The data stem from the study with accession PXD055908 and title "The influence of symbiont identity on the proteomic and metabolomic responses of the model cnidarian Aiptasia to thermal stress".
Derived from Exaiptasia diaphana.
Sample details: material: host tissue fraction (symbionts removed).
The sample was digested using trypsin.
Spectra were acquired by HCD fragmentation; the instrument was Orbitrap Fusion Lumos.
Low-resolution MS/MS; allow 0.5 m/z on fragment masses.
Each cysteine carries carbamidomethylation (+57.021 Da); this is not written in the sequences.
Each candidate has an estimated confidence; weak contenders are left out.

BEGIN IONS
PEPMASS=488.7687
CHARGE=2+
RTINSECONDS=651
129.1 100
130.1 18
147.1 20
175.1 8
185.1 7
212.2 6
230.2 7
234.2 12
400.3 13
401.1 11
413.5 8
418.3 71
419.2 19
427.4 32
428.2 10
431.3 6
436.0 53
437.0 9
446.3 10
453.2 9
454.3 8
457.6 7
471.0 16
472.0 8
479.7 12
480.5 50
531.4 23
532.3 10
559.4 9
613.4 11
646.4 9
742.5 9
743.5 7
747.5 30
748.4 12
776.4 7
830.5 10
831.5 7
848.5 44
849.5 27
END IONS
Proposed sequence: KTTDIPSSK
Conf.: near certain, 99%
Modifications: none
Elemental formula: C41H73N11O16
Monoisotopic mass: 975.5237 Da
Bonds covered: 7 of 8
Protein: Protein kinase domain-containing protein (A0A913YEG5)
Protein's organism: Exaiptasia diaphana
Order taken from the database: P6-S7
Ion assignments: y1-H2O+ 129.1; y1+ 147.1; b2-H2O+ 212.2; b2+ 230.2; y2+ 234.2; y4-H2O+ 400.3; y4+ 418.3; y4+ isotope 419.2; b4+ 446.3; prec-H2O++ 479.7; y5+ 531.4; y5+ isotope 532.3; b5+ 559.4; y6+ 646.4; b7+ 743.5; y7+ 747.5; y7+ isotope 748.4; b8+ 830.5; y8+ 848.5; y8+ isotope 849.5